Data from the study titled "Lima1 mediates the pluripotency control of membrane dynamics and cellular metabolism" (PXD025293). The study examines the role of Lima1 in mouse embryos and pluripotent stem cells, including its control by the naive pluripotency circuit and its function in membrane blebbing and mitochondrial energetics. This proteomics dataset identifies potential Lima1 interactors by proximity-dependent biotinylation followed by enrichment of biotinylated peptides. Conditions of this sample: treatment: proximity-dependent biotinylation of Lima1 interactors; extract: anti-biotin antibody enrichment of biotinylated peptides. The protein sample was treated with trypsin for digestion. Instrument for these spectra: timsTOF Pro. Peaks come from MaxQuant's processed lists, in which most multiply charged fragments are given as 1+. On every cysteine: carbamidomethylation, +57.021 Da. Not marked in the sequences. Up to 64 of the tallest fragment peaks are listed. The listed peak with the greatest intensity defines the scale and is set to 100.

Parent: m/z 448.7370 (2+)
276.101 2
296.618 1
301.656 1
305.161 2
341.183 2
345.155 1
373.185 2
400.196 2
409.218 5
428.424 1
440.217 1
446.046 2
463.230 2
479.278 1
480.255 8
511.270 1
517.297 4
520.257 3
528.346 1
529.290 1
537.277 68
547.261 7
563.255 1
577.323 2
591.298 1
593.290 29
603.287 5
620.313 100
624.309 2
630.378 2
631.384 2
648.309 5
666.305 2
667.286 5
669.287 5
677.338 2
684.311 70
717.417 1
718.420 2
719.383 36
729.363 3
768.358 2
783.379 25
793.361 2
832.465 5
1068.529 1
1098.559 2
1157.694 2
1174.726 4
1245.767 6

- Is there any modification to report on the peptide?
  Yes, the following: oxidation on M3.

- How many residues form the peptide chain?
  Its length is 8 residues.

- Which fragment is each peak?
  y3 (409.218) | y4 (480.255) | y5 (537.277) | y6 (684.311) | y7 (783.379) | y2-NH3 (305.161) | y4-NH3 (463.230) | y6-CH4SO (620.313) | y6-H2O (666.305) | y6-NH3 (667.286) | y7-CH4SO (719.383) | int M(ox)GA (276.101)

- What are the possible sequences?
  IVM(ox)GASFR
Confidence in the match: high

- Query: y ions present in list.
  y3, y4, y5, y6 and y7.